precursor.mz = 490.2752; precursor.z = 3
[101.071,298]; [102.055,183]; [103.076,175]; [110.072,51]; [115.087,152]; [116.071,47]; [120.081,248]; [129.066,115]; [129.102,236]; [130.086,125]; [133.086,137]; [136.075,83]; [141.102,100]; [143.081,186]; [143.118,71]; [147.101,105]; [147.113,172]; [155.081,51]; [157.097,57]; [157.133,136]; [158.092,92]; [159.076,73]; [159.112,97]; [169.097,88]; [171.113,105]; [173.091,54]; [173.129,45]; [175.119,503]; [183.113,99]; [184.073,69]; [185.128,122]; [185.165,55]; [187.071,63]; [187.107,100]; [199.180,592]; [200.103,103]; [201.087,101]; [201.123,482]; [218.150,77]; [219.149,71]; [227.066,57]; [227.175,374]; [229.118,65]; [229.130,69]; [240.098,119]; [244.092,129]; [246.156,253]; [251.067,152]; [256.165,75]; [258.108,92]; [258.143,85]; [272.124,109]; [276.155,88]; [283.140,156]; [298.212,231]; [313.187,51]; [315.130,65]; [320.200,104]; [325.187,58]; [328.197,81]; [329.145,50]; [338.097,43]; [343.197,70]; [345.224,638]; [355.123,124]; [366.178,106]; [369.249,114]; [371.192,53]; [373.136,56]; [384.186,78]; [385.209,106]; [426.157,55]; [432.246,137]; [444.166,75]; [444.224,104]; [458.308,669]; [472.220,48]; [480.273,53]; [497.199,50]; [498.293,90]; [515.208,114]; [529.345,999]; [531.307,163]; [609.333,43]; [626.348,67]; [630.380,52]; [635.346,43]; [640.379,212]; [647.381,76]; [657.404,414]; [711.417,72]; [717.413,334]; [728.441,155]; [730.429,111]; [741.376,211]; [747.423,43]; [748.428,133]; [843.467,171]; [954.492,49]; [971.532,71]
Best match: LLAAEQDAQAIVAR (99%)
Molecular formula: C63H109N19O21
Calculated monoisotopic mass: 1467.8045 Da
Error: -0.5 ppm
From protein: V-type proton ATPase subunit G (D9Q98_008603, A0A9D4YUD8)
Taxon: Chlorella vulgaris
Residues the ladder does not order: none
Fragment matches: y1 +R (175.119); y2 +A (246.156); y3 +V (345.224); y4 +I (458.308); y5 +A (529.345); y6 +Q (657.404); y7 +A (728.441); y8 +D (843.467); y9 +Q (971.532); b2 +LL (227.175); b3 +A (298.212); b4 +A (369.249); b5 +E (498.293); b6 +Q (626.348); b7 +D (741.376); y1-NH3 (158.092); y2-NH3 (229.130); y3-NH3 (328.197); y6-NH3 (640.379); y7-NH3 (711.417); y9-NH3 (954.492); a2 (199.180); int AA-CO (115.087); int AA (143.081); int VA-CO (143.118); int LA-CO (157.133); int DA-CO (159.076); int VA (171.113); int AE-CO (173.091); int LA (185.128); int DA (187.071); int AQ (200.103); int AE (201.087); int EQ-H2O (240.098); int QD (244.092); int LAA (256.165); int EQ (258.108); int AAE (272.124); int QAI (313.187); int QDA (315.130); int AEQ (329.145); int EQD-H2O (355.123); int EQD (373.136); int LAAE (385.209); immonium Q (101.071); immonium E (102.055)

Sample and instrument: The sample material stems from Chlorella vulgaris. Conditions of this sample: material: whole cells; treatment: spark discharge; extract: pellet; time: directly processed. For digestion, trypsin was used. How were the spectra acquired? On Q Exactive, using HCD.